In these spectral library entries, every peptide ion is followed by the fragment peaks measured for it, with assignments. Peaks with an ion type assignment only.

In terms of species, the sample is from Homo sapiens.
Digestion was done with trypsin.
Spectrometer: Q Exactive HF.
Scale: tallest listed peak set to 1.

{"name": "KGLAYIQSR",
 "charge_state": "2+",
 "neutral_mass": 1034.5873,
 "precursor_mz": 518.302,
 "MZ": [101.108,136.076,158.092,175.119,186.123,242.149,390.210,503.294,666.357,737.390,850.473,907.502],
 "intensity": [0.064,0.132,0.069,0.414,0.122,0.069,0.089,0.114,0.328,0.566,0.216,1.000],
 "label": ["a1","immonium Y","y1-NH3","y1","b2","int(IQ)","y3","y4","y5","y6","y7","y8"]}
Confidence: 99%